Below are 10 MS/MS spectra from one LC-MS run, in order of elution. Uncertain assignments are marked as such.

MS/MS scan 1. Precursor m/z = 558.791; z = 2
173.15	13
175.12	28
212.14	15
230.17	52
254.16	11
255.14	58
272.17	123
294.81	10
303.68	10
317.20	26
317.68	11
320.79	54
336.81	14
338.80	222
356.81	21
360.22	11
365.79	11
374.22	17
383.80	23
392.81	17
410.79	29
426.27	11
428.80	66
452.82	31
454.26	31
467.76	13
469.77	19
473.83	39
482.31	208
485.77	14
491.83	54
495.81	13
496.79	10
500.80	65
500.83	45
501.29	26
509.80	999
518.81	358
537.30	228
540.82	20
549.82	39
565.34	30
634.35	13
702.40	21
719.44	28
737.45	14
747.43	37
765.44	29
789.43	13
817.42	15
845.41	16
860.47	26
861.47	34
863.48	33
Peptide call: [TMT6plex]-SHT[Phospho]PIPR - strong
Chemical formula: C43[13C]4H79N13[15N]O15P; Explained intensity: 57%; From protein: Myozenin-3 (Myoz3, Q8R4E4); Organism: Mus musculus; Order not fixed by the main ion series: P4-I5
Peak labels:
| m/z | ion |
|---|---|
| 509.80 | precursor-H3PO4(2+) |
| 537.30 | b3-H3PO4 |
| 482.31 | y4 |
| 272.17 | y2 |
| 255.14 | y2-NH3 |
| 230.17 | intact tag |
| 747.43 | b5-H3PO4 |
| 454.26 | b2 |
| 565.34 | y5-H3PO4 |
| 175.12 | y1 |
| 317.20 | b1 |
| 702.40 | y6-H3PO4 |
| 374.22 | b5-H3PO4(2+) |
| 845.41 | b5 |
| 817.42 | a5 |
| 634.35 | b4-H3PO4 |
| 254.16 | y2-H2O |
| 317.68 | b4-H3PO4(2+) |
| 426.27 | a2 |

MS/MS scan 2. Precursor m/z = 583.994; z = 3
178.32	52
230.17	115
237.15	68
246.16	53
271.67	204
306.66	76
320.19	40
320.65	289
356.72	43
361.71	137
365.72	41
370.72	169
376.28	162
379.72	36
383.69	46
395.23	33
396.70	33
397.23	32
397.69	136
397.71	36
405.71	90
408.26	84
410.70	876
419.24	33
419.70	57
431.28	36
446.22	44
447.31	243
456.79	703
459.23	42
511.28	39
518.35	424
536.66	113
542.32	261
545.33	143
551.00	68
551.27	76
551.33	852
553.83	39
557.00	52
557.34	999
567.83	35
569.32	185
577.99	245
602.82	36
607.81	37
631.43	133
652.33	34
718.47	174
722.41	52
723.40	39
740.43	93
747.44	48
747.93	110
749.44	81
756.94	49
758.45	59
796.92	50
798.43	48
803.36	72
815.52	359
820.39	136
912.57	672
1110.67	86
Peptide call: [TMT6plex]-SRS[Phospho]PTPPSIAAK[TMT6plex] - strong; alternatively [TMT6plex]-S[Phospho]RSPTPPSIAAK[TMT6plex] - very weak
Same sequence; the site is what is uncertain.
Chemical formula: C68[13C]8H131N18[15N]2O24P; Explained intensity: 68%; From protein: Titin (Ttn, A2ASS6); Organism: Mus musculus; Order not fixed by the main ion series: S1-R2, P4-T5
Peak labels for the leading candidate:
| m/z | ion |
|---|---|
| 410.70 | b5-H2O(2+) |
| 551.33 | precursor-H3PO4(3+) |
| 456.79 | y7(2+) |
| 912.57 | y7 |
| 518.35 | y3 |
| 815.52 | y6 |
| 320.65 | b3(2+) |
| 542.32 | b3-H3PO4 |
| 577.99 | precursor-H2O(3+) |
| 447.31 | y2 |
| 271.67 | b3-H3PO4(2+) |
| 718.47 | y5 |
| 370.72 | b5-H3PO4(2+) |
| 376.28 | y1 |
| 820.39 | b5-H2O |
| 631.43 | y4 |
| 230.17 | intact tag |
| 740.43 | b5-H3PO4 |
| 1110.67 | y9 |
| 408.26 | y6(2+) |
| 551.27 | b8-H2O(2+) |
| 237.15 | b2(2+) |
| 419.70 | b5(2+) |
| 459.23 | b6-H2O(2+) |
| 320.19 | b4-H3PO4(2+) |
| 511.28 | b8-H3PO4(2+) |
| 607.81 | b9-H2O(2+) |
| 567.83 | b9-H3PO4(2+) |
| 652.33 | b10(2+) |
| 419.24 | b6-H3PO4(2+) |
| 395.23 | internal PPSI |

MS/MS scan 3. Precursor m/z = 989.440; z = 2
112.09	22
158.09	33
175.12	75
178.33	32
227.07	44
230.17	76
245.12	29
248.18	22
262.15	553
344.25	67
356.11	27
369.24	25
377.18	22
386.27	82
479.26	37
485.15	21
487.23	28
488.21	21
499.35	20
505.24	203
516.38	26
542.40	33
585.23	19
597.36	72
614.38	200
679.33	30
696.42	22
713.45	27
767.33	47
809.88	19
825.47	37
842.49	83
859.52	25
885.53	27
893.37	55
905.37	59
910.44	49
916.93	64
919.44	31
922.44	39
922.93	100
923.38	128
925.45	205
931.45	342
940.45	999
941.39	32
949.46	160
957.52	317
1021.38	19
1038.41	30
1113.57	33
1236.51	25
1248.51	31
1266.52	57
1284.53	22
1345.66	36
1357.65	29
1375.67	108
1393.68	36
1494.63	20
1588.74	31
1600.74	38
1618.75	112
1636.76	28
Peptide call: [TMT6plex]-RLDVEDSS[Phospho]FDQDSR - moderate; alternatively [TMT6plex]-RLDVEDS[Phospho]SFDQDSR - very weak
Same sequence; the site is what is uncertain.
From protein: Actin-binding LIM protein 2 (Ablim2, Q8BL65); Organism: Mus musculus
Peak labels for the leading candidate:
| m/z | ion |
|---|---|
| 940.45 | precursor-H3PO4(2+) |
| 262.15 | y2 |
| 957.52 | b6 |
| 505.24 | y4 |
| 614.38 | b3 |
| 923.38 | y8-H3PO4 |
| 1618.75 | b12-H3PO4 |
| 1375.67 | b10-H3PO4 |
| 842.49 | b5 |
| 386.27 | b1 |
| 230.17 | intact tag |
| 175.12 | y1 |
| 597.36 | b3-NH3 |
| 1266.52 | y11-H3PO4 |
| 893.37 | b13-H2O(2+) |
| 767.33 | y6 |
| 825.47 | b5-NH3 |
| 158.09 | y1-NH3 |
| 1113.57 | b8-H3PO4 |
| 1038.41 | y9-H3PO4 |
| 245.12 | y2-NH3 |
| 487.23 | y4-H2O |
| 713.45 | b4 |
| 112.09 | Imm-R-NH3 |
| 377.18 | y3 |
| 696.42 | b4-NH3 |
| 488.21 | y4-NH3 |
| 499.35 | b2 |
| 1494.63 | y13-H3PO4 |
| 809.88 | b12-H3PO4(2+) |

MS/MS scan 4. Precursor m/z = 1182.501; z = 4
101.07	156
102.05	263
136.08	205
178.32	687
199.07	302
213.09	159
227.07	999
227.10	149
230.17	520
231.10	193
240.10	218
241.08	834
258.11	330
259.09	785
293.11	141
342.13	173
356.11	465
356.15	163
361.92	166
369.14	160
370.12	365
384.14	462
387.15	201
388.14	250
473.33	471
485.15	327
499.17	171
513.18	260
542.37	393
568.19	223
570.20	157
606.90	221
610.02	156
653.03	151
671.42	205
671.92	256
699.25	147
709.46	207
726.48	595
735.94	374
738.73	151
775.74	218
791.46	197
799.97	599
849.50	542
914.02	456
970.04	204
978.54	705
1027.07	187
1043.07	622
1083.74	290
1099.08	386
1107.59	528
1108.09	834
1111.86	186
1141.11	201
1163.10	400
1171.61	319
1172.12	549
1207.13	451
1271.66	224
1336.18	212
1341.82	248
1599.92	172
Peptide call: [Acetyl]-S[Phospho]DEETEQVEEQY[Phospho]EEEEEAQEEEEVQEEEK[TMT6plex]PRPK[TMT6plex] - weak; alternatively [Acetyl]-S[Phospho]DEET[Phospho]EQVEEQYEEEEEAQEEEEVQEEEK[TMT6plex]PRPK[TMT6plex] - weak
Same sequence; the site is what is uncertain.
From protein: Isoform B2e17 of Troponin T, fast skeletal muscle (Tnnt3, Q9QZ47-8); Organism: Mus musculus
Peak labels for the leading candidate:
| m/z | ion |
|---|---|
| 227.07 | b2-H3PO4 |
| 241.08 | internal EE-H2O |
| 1108.09 | y14(2+) 13C |
| 259.09 | internal EE |
| 978.54 | y12(2+) |
| 1043.07 | y13(2+) |
| 799.97 | y9(2+) |
| 726.48 | y4 |
| 1172.12 | y15(2+) 13C |
| 849.50 | y10(2+) |
| 1107.59 | y14(2+) |
| 230.17 | intact tag |
| 473.33 | y2 |
| 356.11 | b3-H3PO4 |
| 914.02 | y11(2+) |
| 1207.13 | y16(2+) |
| 1163.10 | y15-NH3(2+) |
| 542.37 | y5(2+) |
| 1099.08 | y14-NH3(2+) |
| 735.94 | y8(2+) |
| 370.12 | internal EEE-H2O |
| 258.11 | internal EQ |
| 485.15 | b4-H3PO4 |
| 1171.61 | y15(2+) |
| 1083.74 | y5 |
| 102.05 | Imm-E |
| 671.92 | y7(2+) 13C |
| 388.14 | internal EEE |
| 1341.82 | y7 |
| 1271.66 | y17(2+) |
| 606.90 | y6(2+) |
| 240.10 | internal EQ-H2O |
| 1336.18 | y18(2+) |
| 709.46 | y4-NH3 |
| 136.08 | Imm-Y |
| 671.42 | y7(2+) |
| 970.04 | y12-NH3(2+) |
| 387.15 | internal EEQ |
| 791.46 | y9-NH3(2+) |
| 231.10 | internal ET |
| 361.92 | y5(3+) |
| 369.14 | internal EEQ-H2O |
| 213.09 | internal ET-H2O |
| 101.07 | Imm-Q |
| 738.73 | y14(3+) |

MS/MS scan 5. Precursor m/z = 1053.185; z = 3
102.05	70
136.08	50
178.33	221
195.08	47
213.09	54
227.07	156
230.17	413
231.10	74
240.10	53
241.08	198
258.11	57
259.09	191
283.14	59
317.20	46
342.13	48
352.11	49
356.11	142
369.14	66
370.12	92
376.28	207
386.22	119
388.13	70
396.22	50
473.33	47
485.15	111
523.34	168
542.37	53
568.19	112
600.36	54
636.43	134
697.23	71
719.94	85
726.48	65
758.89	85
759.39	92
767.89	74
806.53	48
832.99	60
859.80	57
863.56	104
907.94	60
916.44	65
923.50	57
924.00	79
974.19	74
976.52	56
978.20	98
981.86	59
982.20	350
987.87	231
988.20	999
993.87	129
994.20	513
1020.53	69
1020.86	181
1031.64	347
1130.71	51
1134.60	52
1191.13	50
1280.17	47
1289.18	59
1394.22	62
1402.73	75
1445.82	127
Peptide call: [TMT6plex]-SS[Phospho]PVPRS[Phospho]PDREDGEEVPAGGILFK[TMT6plex] - strong
Chemical formula: C126[13C]8H217N33[15N]2O48P2; Explained intensity: 31%; From protein: Synemin (Synm, Q70IV5); Organism: Mus musculus; Order not fixed by the main ion series: S2-D9, R10-D12, G13-E15, P17-A18, G20-I21
Peak labels:
| m/z | ion |
|---|---|
| 230.17 | intact tag |
| 1031.64 | y8 |
| 376.28 | y1 |
| 1020.86 | precursor-H3PO4(3+) 13C |
| 523.34 | y2 |
| 636.43 | y3 |
| 1445.82 | y12 |
| 386.22 | b2-H3PO4 |
| 863.56 | y6 |
| 924.00 | y15(2+) 13C |
| 102.05 | Imm-E |
| 1020.53 | precursor-H3PO4(3+) |
| 916.44 | b6-NH3 |
| 283.14 | internal PAGG |
| 923.50 | y15(2+) |
| 1130.71 | y9 |
| 396.22 | internal PAGGI |
| 806.53 | y5 |
| 317.20 | b1 |

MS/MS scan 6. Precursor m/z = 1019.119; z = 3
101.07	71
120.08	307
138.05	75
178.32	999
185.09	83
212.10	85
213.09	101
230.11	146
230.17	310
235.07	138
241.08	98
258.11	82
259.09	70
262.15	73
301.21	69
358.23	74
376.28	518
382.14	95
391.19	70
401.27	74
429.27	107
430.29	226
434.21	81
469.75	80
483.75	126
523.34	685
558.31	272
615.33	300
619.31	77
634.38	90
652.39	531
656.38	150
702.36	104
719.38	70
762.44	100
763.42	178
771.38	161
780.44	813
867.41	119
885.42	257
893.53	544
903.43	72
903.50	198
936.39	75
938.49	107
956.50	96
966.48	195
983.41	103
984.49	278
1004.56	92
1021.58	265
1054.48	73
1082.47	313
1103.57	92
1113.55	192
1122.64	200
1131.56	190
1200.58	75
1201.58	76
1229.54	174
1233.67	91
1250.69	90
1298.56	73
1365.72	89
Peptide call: [TMT6plex]-AGAEGSS[Phospho]NVFS[Phospho]M[Oxidation]FDQTQIQEFK[TMT6plex] - strong
Chemical formula: C121[13C]8H199N29[15N]2O48P2S; Explained intensity: 67%; From protein: Myosin regulatory light chain 11 (Myl11, P97457); Organism: Mus musculus; Order not fixed by the main ion series: S7-N8, S11-F13
Peak labels:
| m/z | ion |
|---|---|
| 780.44 | y4 |
| 523.34 | y2 |
| 893.53 | y5 |
| 652.39 | y3 |
| 376.28 | y1 |
| 1082.47 | b9 |
| 230.17 | intact tag |
| 120.08 | Imm-F |
| 615.33 | b5 |
| 984.49 | b9-H3PO4 |
| 558.31 | b4 |
| 1021.58 | y6 |
| 885.42 | b8-H3PO4 |
| 1122.64 | y7 |
| 1131.56 | b10-H3PO4 |
| 763.42 | y4-NH3 |
| 1229.54 | b10 |
| 771.38 | b7-H3PO4 |
| 230.11 | internal QT |
| 429.27 | b3 |
| 702.36 | b6 |
| 983.41 | b8 |
| 762.44 | y4-H2O |
| 1004.56 | y6-NH3 |
| 1233.67 | y8-NH3 |
| 1250.69 | y8 |
| 634.38 | y3-H2O |
| 1365.72 | y9 |
| 212.10 | internal QT-H2O |
| 258.11 | internal QE |
| 401.27 | a3 |
| 358.23 | b2 |
| 1298.56 | b11-H3PO4 |
| 1054.48 | a9 |
| 101.07 | Imm-Q |
| 301.21 | b1 |

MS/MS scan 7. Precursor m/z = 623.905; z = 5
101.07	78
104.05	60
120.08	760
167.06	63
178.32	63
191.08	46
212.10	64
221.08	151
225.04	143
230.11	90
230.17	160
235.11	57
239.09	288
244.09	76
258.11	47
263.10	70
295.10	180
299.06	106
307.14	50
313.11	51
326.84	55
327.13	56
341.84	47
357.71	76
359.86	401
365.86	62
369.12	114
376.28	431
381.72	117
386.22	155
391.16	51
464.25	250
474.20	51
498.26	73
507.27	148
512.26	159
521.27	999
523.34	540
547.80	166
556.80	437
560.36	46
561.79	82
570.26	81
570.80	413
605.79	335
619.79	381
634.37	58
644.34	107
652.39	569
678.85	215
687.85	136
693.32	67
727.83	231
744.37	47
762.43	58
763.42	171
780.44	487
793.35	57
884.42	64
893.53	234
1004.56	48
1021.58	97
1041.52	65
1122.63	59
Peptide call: [TMT6plex]-RAGAEGSS[Phospho]NVFSMFDQTQIQEFK[TMT6plex] - weak; alternatively [TMT6plex]-RAGAEGS[Phospho]SNVFSMFDQTQIQEFK[TMT6plex] - weak
Same sequence; the site is what is uncertain.
From protein: Myosin regulatory light chain 11 (Myl11, P97457); Organism: Mus musculus
Peak labels for the leading candidate:
| m/z | ion |
|---|---|
| 521.27 | b9-H3PO4(2+) |
| 120.08 | Imm-F |
| 652.39 | y3 |
| 523.34 | y2 |
| 780.44 | y4 |
| 376.28 | y1 |
| 570.80 | b10-H3PO4(2+) |
| 619.79 | b10(2+) |
| 464.25 | b8-H3PO4(2+) |
| 893.53 | y5 |
| 727.83 | b12-H2O(2+) |
| 763.42 | y4-NH3 |
| 230.17 | intact tag |
| 386.22 | b6(2+) |
| 687.85 | b12-H3PO4(2+) |
| 381.72 | y4-H2O(2+) |
| 644.34 | b11-H3PO4(2+) |
| 1021.58 | y6 |
| 230.11 | internal QT |
| 570.26 | b9(2+) |
| 101.07 | Imm-Q |
| 244.09 | internal DQ |
| 357.71 | b5(2+) |
| 263.10 | internal FD |
| 693.32 | b11(2+) |
| 1041.52 | b9-H3PO4 |
| 212.10 | internal QT-H2O |
| 884.42 | b15-H3PO4(2+) |
| 104.05 | Imm-M |
| 1122.63 | y7 |
| 634.37 | y3-H2O |
| 762.43 | y4-H2O |
| 793.35 | b13-H2O(2+) |
| 235.11 | internal FS |
| 391.16 | internal FDQ |
| 1004.56 | y6-NH3 |
| 258.11 | internal QE |

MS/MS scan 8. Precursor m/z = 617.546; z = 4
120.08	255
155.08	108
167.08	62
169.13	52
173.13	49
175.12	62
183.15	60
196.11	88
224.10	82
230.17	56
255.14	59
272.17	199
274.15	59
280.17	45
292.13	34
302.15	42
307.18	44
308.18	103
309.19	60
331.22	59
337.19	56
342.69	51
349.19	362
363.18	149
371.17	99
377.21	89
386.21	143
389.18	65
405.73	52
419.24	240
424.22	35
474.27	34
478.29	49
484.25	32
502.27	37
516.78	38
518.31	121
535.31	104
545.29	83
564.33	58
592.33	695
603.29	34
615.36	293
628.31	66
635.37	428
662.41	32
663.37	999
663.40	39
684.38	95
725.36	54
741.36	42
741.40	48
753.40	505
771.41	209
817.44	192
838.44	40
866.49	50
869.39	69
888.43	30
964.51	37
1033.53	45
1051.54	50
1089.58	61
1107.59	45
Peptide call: [TMT6plex]-TFGGAPGFSLGS[Phospho]PLSS[Phospho]PVFPR - very strong
Chemical formula: C105[13C]4H166N25[15N]O35P2; Explained intensity: 65%; From protein: Desmin (Des, P31001); Organism: Mus musculus; Order not fixed by the main ion series: P6-G7, L10-L14, S15-S16
Peak labels:
| m/z | ion |
|---|---|
| 663.37 | b5 |
| 592.33 | b4 |
| 635.37 | a5 |
| 615.36 | y5 |
| 120.08 | Imm-F |
| 419.24 | y3 |
| 771.41 | y7-H3PO4 |
| 272.17 | y2 |
| 817.44 | b7 |
| 386.21 | y7-H3PO4(2+) |
| 518.31 | y4 |
| 155.08 | internal PG |
| 535.31 | b3 |
| 308.18 | y5(2+) |
| 684.38 | y6-H3PO4 |
| 869.39 | y7 |
| 389.18 | internal PGFS |
| 175.12 | y1 |
| 331.22 | b1 |
| 255.14 | y2-NH3 |
| 564.33 | a4 |
| 230.17 | intact tag |
| 342.69 | y6-H3PO4(2+) |
| 1051.54 | b9 |
| 478.29 | b2 |
| 1033.53 | b9-H2O |
| 302.15 | internal PGF |
| 502.27 | internal PGFSL |
| 964.51 | b8 |
| 292.13 | internal GFS |
| 603.29 | y11-H3PO4(2+) |

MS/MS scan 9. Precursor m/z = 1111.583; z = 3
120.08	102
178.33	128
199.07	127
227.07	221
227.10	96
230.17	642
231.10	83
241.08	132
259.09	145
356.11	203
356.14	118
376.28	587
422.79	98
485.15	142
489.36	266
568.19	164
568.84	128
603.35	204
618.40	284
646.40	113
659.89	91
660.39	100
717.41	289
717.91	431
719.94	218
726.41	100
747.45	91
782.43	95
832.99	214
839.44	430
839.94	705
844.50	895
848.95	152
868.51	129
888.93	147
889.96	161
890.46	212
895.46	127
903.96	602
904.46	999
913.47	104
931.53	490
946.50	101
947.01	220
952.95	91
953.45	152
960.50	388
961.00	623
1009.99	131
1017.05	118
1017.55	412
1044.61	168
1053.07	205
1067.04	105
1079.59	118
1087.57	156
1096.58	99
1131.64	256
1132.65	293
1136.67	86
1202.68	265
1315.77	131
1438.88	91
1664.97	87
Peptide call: [TMT6plex]-GLSK[TMT6plex]YES[Phospho]IDEDELLASLSPEELK[TMT6plex] - very strong
Chemical formula: C136[13C]12H242N28[15N]3O52P; Explained intensity: 67%; From protein: Leiomodin-2 (Lmod2, Q3UHZ5); Organism: Mus musculus; Order not fixed by the main ion series: G1-K4, Y5-E6, S7-E12
Peak labels:
| m/z | ion |
|---|---|
| 904.46 | b12-H3PO4(2+) 13C |
| 844.50 | y5 |
| 839.94 | b11-H3PO4(2+) 13C |
| 230.17 | intact tag |
| 961.00 | b13-H3PO4(2+) 13C |
| 903.96 | b12-H3PO4(2+) |
| 376.28 | y1 |
| 931.53 | y6 |
| 717.91 | b9-H3PO4(2+) 13C |
| 839.44 | b11-H3PO4(2+) |
| 960.50 | b13-H3PO4(2+) |
| 1132.65 | y8 13C |
| 717.41 | b9-H3PO4(2+) |
| 618.40 | y3 |
| 489.36 | y2 |
| 1202.68 | y9 |
| 1131.64 | y8 |
| 603.35 | b7-H3PO4(2+) |
| 1044.61 | y7 |
| 953.45 | b12(2+) 13C |
| 1315.77 | y10 |
| 568.84 | b6(2+) |
| 356.14 | internal PEE |
| 1017.05 | b14-H3PO4(2+) |
| 660.39 | b8-H3PO4(2+) 13C |
| 422.79 | b4(2+) |
| 952.95 | b12(2+) |
| 747.45 | y4 |
| 659.89 | b8-H3PO4(2+) |
| 1136.67 | b6 |

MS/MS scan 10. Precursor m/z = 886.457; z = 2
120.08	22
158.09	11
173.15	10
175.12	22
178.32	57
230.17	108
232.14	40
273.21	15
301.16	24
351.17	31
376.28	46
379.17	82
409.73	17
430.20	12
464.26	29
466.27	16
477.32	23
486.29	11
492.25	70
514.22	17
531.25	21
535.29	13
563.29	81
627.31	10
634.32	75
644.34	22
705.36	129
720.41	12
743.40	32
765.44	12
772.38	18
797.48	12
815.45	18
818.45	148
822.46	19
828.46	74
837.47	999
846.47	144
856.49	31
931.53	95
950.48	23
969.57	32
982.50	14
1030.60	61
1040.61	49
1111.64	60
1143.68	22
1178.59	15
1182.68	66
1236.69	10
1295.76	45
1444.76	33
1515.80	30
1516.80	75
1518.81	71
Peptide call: [TMT6plex]-C[Methylthio]LAAALIVLTES[Phospho]GR - strong; alternatively [TMT6plex]-C[Methylthio]LAAALIVLT[Phospho]ESGR - very weak
Same sequence; the site is what is uncertain.
Chemical formula: C70[13C]4H132N18[15N]O24PS2; Explained intensity: 75%; From protein: Isoform M1 of Pyruvate kinase PKM (Pkm, P52480-2); Organism: Mus musculus; Order not fixed by the main ion series: T10-S12
Peak labels for the leading candidate:
| m/z | ion |
|---|---|
| 837.47 | precursor-H3PO4(2+) |
| 818.45 | b6 |
| 705.36 | b5 |
| 230.17 | intact tag |
| 931.53 | b7 |
| 379.17 | b1 |
| 563.29 | b3 |
| 634.32 | b4 |
| 492.25 | b2 |
| 1182.68 | y12-H3PO4 |
| 1030.60 | b8 |
| 1111.64 | y11-H3PO4 |
| 1040.61 | y10-H3PO4 |
| 1295.76 | y13-H3PO4 |
| 232.14 | y2 |
| 969.57 | y9-H3PO4 |
| 743.40 | y7-H3PO4 |
| 856.49 | y8-H3PO4 |
| 351.17 | a1 |
| 464.26 | a2 |
| 301.16 | y3-H3PO4 |
| 175.12 | y1 |
| 644.34 | y6-H3PO4 |
| 1143.68 | b9 |
| 531.25 | y5-H3PO4 |
| 535.29 | a3 |
| 430.20 | y4-H3PO4 |
| 158.09 | y1-NH3 |

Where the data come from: The sample was obtained from Mus musculus. Digest: trypsin. Instrument = Orbitrap Fusion Lumos.